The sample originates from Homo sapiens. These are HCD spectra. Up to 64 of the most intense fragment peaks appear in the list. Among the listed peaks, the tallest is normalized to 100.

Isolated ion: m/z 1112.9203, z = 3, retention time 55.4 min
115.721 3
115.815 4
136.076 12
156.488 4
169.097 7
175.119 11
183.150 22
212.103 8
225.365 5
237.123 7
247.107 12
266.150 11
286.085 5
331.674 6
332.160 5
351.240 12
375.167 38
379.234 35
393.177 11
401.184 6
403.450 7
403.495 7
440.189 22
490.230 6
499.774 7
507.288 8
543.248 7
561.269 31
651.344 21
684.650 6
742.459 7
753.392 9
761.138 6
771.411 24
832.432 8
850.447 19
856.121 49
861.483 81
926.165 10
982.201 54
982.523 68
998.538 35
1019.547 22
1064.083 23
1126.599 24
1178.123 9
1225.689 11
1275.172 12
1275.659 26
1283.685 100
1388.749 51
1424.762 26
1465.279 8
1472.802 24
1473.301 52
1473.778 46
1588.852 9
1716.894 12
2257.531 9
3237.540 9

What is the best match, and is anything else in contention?
YTQPAPIPNNNPITVQTVYVQHPITFLDR (confident, 99%)

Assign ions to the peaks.
175.119  y1
651.344  y5
861.483  y7
998.538  y8
499.774  y8 2+
1126.599  y9
1225.689  y10
1388.749  y11
1588.852  y13
1716.894  y14
1064.083  y18 2+
1178.123  y20 2+
1283.685  y22 2+
1472.802  y26 2+
982.201  y26 3+
393.177  b3
490.230  b4
561.269  b5
771.411  b7
1275.172  y22-NH3 2+
247.107  b2-H2O
375.167  b3-H2O
543.248  b5-H2O
753.392  b7-H2O
850.447  b8-H2O
237.123  a2
169.097  internal PA
212.103  internal PN
266.150  internal PAP
379.234  internal PAPI
440.189  internal PNNN
136.076  imm Y
1473.301  y26 2+ iso1